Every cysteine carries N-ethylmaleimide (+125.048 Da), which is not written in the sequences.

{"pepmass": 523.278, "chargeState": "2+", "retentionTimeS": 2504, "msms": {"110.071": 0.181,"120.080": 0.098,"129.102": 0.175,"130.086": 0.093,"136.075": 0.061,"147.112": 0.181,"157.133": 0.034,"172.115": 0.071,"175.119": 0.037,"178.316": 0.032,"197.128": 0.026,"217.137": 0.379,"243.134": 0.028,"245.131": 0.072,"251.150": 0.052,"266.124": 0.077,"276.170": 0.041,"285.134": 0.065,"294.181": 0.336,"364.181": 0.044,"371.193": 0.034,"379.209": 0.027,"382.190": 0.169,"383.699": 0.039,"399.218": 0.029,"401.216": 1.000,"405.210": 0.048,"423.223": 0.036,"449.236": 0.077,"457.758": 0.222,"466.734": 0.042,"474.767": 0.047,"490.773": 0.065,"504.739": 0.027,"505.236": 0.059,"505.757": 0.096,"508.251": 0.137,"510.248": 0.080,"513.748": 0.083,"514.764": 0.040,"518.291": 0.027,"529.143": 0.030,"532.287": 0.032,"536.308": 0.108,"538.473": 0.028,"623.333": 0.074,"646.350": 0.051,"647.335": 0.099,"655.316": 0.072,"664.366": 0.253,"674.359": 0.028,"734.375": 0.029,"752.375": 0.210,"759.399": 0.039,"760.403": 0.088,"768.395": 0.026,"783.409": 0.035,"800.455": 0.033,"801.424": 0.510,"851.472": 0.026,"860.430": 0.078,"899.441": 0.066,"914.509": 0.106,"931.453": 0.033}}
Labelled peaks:
y1 +K 147.112
y2 +F 294.181
y3 +E 423.223
y4 +L 536.308
y5 +Q 664.366
y6 +H 801.424
y6++ 401.216
y7 +L 914.509
y7++ 457.758
b2 +ML 245.131
b3 +H 382.190
b4 +Q 510.248
b5 +L 623.333
b6 +E 752.375
b7 +F 899.441
y1-H2O 129.102
y1-NH3 130.086
y2-H2O 276.170
y3-H2O 405.210
y5-H2O 646.350
y5-NH3 647.335
y6-H2O 783.409
b3-H2O 364.181
a2 217.137
precursor-NH3++ 514.764
int. LE 243.134
int. LH 251.150
int. HQ 266.124
int. QLE 371.193
int. LHQ 379.209
int. HQLE 508.251
immonium H 110.071
immonium F 120.080
Rank 1: MLHQLEFK (confidence 99%)
Elemental formula: C48H76N12O12S
Monoisotopic mass: 1044.5426 Da
Explained intensity: 78%
Neutral mass: 1044.541 Da

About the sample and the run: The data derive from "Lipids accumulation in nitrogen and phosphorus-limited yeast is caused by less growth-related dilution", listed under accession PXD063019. Species in the dataset: Yarrowia lipolytica and Rhodotorula toruloides. Enzyme: trypsin. Fragmentation by HCD.